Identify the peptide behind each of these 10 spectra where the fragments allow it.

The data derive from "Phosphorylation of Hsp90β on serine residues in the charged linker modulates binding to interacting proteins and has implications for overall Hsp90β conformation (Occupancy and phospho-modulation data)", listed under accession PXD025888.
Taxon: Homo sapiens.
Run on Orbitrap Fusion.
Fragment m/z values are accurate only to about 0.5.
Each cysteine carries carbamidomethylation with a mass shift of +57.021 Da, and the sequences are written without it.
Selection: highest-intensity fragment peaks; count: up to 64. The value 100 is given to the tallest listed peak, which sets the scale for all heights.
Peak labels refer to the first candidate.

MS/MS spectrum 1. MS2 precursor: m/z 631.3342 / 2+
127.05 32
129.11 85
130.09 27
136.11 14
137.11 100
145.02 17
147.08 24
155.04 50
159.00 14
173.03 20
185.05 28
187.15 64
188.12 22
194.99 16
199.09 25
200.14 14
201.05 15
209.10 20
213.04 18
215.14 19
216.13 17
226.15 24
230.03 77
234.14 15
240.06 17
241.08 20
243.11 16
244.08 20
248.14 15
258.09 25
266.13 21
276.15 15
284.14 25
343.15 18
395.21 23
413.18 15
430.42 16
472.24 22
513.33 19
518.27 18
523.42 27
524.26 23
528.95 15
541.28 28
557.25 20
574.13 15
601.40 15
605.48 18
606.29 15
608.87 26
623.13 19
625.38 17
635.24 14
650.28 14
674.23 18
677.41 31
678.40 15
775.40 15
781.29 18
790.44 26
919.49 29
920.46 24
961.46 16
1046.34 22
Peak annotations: y1-H2O = 137.11, y1 = 155.04, b2-NH3 = 213.04, b2 = 230.03, y2-H2O = 266.13, y2 = 284.14, b3 = 343.15, y3-H2O = 395.21, y3 = 413.18, b4 = 472.24, y4 = 541.28, y5 = 677.41, y5 M+1 = 678.40, y6 = 790.44, y7 = 919.49, b8-NH3 = 961.46
Matches: {"DNLEIK[Label:13C(6)15N(2)]QEEK[Label:13C(6)15N(2)]": "secure, 99%"}
From protein: Box C/D snoRNA protein 1 (ZNHIT6, Q9NWK9)
Protein's organism: Homo sapiens
Measured neutral mass: 1260.654 Da

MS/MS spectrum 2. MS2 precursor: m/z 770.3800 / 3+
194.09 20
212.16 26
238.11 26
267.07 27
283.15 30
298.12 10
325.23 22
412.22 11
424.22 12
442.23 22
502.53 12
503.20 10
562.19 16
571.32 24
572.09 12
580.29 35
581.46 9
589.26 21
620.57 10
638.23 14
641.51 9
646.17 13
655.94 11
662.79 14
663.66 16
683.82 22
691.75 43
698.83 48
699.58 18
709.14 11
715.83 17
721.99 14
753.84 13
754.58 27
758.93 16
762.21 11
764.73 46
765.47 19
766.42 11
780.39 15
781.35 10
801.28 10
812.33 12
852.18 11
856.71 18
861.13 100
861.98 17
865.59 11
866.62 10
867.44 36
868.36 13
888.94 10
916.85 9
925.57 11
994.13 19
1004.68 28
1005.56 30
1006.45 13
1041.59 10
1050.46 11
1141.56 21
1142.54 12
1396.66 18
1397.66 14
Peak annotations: y2 = 212.16, y3 = 283.15, y4 = 412.22, b4-H2O = 442.23, y11^2 or b5-H2O = 571.32, y6 = 580.29, y6 M+1 = 581.46, b5 = 589.26, y14^2 = 698.83, b13^2 = 721.99, parent-H2O^3 = 764.73, b14^2 = 765.47, y8 = 780.39, y16^2 = 812.33, y17^2 = 861.13, b16^2 = 865.59, y9 = 867.44, y9 M+1 = 868.36, y18^2 = 925.57, y19^2 = 994.13, y11 = 1141.56, y11 M+1 = 1142.54, y14 = 1396.66, y14 M+1 = 1397.66
Matches: {"EGK[Label:13C(6)15N(2)]HEPVQPSAHHSAEPAEAGK[Label:13C(6)15N(2)]": "secure, 99%"}
From protein: Methyl-CpG-binding protein 2 (MECP2, P51608)
Protein's organism: Homo sapiens
Measured neutral mass: 2308.118 Da

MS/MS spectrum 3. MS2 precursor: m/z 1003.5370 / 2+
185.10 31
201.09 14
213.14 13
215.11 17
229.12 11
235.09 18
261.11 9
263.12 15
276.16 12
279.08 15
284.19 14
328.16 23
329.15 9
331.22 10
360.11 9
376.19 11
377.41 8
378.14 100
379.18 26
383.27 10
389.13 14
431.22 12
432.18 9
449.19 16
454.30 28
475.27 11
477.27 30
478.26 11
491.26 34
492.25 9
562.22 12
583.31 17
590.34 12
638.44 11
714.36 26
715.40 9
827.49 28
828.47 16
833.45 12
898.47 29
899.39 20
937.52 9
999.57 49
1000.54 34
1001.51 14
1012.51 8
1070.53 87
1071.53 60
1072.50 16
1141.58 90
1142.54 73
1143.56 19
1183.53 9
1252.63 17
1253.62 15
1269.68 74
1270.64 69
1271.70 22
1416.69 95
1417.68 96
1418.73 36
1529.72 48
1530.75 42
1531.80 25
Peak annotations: y1 = 185.10, b2 = 215.11, y2 = 284.19, b3-H2O = 360.11, b3 = 378.14, b3 M+1 = 379.18, y3 = 383.27, a4 = 449.19, y4 = 454.30, b4 = 477.27, b4 M+1 = 478.26, a5 or y11-H2O^2 = 562.22, y5 = 583.31, b5 = 590.34, y6 = 714.36, y6 M+1 = 715.40, y7 = 827.49, y7 M+1 = 828.47, y8 = 898.47, y8 M+1 = 899.39, y9 = 999.57, y9 M+1 = 1000.54, y10 = 1070.53, y10 M+1 = 1071.53, y11 = 1141.58, y11 M+1 = 1142.54, y12-NH3 = 1252.63, y12-NH3 M+1 = 1253.62, y12 = 1269.68, y12 M+1 = 1270.64, y13 = 1416.69, y13 M+1 = 1417.68, y14 = 1529.72, y14 M+1 = 1530.75
Matches: {"VDYVLFQAATAIMEAVVR[Label:13C(6)15N(4)]": "secure, 99%"}
From protein: Exportin-4 (XPO4, Q9C0E2)
Protein's organism: Homo sapiens
Measured neutral mass: 2005.059 Da

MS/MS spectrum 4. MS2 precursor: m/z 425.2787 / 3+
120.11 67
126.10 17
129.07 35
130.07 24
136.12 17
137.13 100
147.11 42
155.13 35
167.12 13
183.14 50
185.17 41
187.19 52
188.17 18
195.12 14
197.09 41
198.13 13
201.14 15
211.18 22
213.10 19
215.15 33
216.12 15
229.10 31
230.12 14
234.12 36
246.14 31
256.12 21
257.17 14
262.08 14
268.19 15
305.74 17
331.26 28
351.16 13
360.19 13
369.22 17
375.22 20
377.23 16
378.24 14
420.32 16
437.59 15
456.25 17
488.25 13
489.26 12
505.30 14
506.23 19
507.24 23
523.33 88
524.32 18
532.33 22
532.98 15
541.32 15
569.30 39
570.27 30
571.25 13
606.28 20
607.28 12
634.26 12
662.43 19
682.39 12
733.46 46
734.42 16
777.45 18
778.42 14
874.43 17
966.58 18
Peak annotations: y1-H2O = 137.13, y1 = 155.13, a2 = 183.14, y3^2 = 185.17, b2 = 211.18, y2 = 268.19, y3-H2O = 351.16, y3 = 369.22, y5-H2O = 505.30, y5 = 523.33, y5 M+1 = 524.32, y10^2 = 532.33, b5 = 541.32, y7 = 733.46, y7 M+1 = 734.42, y9 = 966.58
Matches: {"LPPPK[Label:13C(6)15N(2)]PLPGTLK[Label:13C(6)15N(2)]": "secure, 99%"}
From protein: Disintegrin and metalloproteinase domain-containing protein 10 (ADAM10, O14672)
Protein's organism: Homo sapiens
Measured neutral mass: 1272.814 Da

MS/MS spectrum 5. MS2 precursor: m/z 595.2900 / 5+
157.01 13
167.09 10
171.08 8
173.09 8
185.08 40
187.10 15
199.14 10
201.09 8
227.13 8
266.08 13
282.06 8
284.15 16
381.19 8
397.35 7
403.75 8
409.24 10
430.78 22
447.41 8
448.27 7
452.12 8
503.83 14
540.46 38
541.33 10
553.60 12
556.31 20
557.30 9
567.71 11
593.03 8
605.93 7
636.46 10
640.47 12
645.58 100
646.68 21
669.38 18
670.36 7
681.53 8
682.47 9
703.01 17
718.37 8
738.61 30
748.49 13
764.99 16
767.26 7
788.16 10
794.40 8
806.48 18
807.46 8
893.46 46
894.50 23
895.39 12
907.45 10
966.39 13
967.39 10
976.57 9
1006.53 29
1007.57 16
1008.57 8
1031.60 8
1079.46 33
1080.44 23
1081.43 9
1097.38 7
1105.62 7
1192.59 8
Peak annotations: b2-H2O or y1-H2O = 167.09, y1 or b2 = 185.08, y6^2 = 403.75, y3 = 409.24, y7^2 = 447.41, y8^2 = 503.83, b10^2 = 540.46, y4 = 556.31, y4 M+1 = 557.30, b11^2 = 605.93, y11^2 = 645.58, y5 = 669.38, y5 M+1 = 670.36, y12^2 = 703.01, y13^2 = 738.61, y14^2 = 788.16, b7 = 794.40, y6 = 806.48, y6 M+1 = 807.46, y7 = 893.46, y7 M+1 = 894.50, b8 = 907.45, y8 = 1006.53, y8 M+1 = 1007.57, b20-H2O^2 = 1031.60, b10 = 1079.46, b10 M+1 = 1080.44, y9 = 1105.62, y10 = 1192.59
Matches: {"IAQNDHDLGDMSTVADPSVISHLFSHR[Label:13C(6)15N(4)]": "secure, 99%"}
From protein: Acetyl-coenzyme A synthetase, cytoplasmic (ACSS2, Q9NR19)
Protein's organism: Homo sapiens
Measured neutral mass: 2971.414 Da

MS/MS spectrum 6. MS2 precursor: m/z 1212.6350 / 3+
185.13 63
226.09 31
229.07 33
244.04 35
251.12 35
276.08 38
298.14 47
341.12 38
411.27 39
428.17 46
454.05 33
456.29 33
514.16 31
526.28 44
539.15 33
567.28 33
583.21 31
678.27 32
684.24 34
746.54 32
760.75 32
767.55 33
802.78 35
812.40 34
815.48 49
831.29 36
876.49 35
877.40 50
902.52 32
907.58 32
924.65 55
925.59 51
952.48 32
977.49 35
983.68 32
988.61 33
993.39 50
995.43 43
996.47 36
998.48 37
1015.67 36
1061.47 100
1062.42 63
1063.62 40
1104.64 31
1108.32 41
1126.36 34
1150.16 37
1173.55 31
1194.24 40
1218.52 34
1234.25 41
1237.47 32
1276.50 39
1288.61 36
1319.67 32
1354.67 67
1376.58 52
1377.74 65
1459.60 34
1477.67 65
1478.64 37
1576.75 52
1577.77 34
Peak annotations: -
Matches: no confident match
Measured neutral mass: 3634.883 Da

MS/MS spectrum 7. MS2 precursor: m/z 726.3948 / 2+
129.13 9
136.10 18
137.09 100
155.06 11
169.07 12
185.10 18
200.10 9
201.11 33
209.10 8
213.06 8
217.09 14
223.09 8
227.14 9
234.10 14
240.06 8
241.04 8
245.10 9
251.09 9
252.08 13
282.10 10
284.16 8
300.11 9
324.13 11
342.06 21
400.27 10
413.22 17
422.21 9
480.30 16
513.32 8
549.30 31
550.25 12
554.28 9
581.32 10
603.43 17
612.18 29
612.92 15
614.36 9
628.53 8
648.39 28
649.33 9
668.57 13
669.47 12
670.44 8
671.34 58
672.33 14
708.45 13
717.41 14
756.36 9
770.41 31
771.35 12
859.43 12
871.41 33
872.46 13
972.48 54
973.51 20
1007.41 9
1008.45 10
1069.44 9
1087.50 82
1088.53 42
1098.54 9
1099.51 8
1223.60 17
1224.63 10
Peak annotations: y1 = 185.10, a2 = 201.11, y3 = 400.27, b4 = 480.30, y4 = 513.32, b5 = 581.32, y5 = 614.36, y6 = 671.34, y6 M+1 = 672.33, parent-H2O^2 = 717.41, y7 = 770.41, y7 M+1 = 771.35, y8 = 871.41, y8 M+1 = 872.46, y9 = 972.48, y9 M+1 = 973.51, y10 = 1087.50, y10 M+1 = 1088.53, y11 = 1223.60, y11 M+1 = 1224.63
Matches: {"DIK[Label:13C(6)15N(2)]DTTVGTLSQR[Label:13C(6)15N(4)]": "secure, 99%"}
From protein: 26S proteasome non-ATPase regulatory subunit 7 (PSMD7, P51665)
Protein's organism: Homo sapiens
Measured neutral mass: 1450.775 Da

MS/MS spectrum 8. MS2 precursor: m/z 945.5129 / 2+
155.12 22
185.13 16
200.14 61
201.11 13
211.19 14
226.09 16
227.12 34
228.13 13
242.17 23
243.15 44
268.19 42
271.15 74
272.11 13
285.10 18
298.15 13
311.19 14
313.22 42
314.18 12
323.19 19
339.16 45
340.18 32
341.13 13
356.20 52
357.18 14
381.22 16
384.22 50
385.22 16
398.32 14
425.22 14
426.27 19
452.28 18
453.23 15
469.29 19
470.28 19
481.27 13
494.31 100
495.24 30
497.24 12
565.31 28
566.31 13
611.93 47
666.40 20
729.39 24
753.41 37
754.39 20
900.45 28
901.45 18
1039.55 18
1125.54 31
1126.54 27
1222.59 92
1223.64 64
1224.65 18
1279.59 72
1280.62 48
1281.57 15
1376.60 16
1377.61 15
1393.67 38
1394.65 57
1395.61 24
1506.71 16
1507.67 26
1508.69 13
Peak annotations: y1 = 155.12, b3 = 200.14, a4 = 243.15, y2 = 268.19, b4 = 271.15, a5 = 356.20, b5 = 384.22, b5 M+1 = 385.22, a6 = 469.29, y4 = 494.31, y4 M+1 = 495.24, b6 = 497.24, y5 = 565.31, y5 M+1 = 566.31, y11^2 = 611.93, y6 = 666.40, y7 = 753.41, y7 M+1 = 754.39, y8 = 900.45, y8 M+1 = 901.45, y10 = 1125.54, y10 M+1 = 1126.54, y11 = 1222.59, y11 M+1 = 1223.64, b13 = 1224.65, y12 = 1279.59, y12 M+1 = 1280.62, y13-NH3 = 1376.60, y13-NH3 M+1 = 1377.61, y13 = 1393.67, y14 = 1506.71
Matches: {"AAGALLNGPPQFSTAPEIK[Label:13C(6)15N(2)]": "secure, 99%"}
From protein: CCR4-NOT transcription complex subunit 3 (CNOT3, O75175)
Protein's organism: Homo sapiens
Measured neutral mass: 1889.011 Da

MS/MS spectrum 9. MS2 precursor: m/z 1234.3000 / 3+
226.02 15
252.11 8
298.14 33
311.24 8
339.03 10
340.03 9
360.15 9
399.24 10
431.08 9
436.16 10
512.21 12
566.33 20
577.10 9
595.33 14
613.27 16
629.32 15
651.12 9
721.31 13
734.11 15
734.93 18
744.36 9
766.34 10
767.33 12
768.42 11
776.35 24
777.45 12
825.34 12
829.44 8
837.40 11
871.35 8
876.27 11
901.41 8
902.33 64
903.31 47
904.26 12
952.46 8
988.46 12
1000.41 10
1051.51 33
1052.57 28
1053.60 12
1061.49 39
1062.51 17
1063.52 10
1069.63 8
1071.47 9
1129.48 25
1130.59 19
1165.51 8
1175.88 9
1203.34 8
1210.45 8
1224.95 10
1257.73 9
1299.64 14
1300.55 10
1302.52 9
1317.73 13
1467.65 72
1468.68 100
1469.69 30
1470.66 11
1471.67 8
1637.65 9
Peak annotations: -
Matches: unidentified
Measured neutral mass: 3699.878 Da

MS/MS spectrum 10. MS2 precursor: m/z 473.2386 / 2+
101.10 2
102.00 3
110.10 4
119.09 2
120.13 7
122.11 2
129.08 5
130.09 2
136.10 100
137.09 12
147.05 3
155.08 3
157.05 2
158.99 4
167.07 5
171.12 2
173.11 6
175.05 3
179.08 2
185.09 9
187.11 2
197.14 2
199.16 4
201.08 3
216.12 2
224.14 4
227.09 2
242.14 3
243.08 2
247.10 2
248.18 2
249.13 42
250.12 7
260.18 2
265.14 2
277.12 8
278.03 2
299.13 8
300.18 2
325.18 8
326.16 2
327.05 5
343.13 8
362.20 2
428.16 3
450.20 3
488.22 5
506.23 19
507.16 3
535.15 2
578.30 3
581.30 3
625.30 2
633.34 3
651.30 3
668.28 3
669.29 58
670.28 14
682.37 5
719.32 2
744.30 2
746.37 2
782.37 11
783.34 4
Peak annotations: y1-H2O = 167.07, y1 = 185.09, y2-H2O = 224.14, y2 = 242.14, a2 = 249.13, b2 = 277.12, y3-H2O = 325.18, y3 = 343.13, y4-H2O = 488.22, y4 = 506.23, y4 M+1 = 507.16, y5-H2O = 651.30, y5 = 669.29, y5 M+1 = 670.28, y6 = 782.37, y6 M+1 = 783.34
Matches: {"YLYYTGR[Label:13C(6)15N(4)]": "secure, 99%"}
From protein: 26S proteasome non-ATPase regulatory subunit 3 (PSMD3, O43242)
Protein's organism: Homo sapiens
Measured neutral mass: 944.463 Da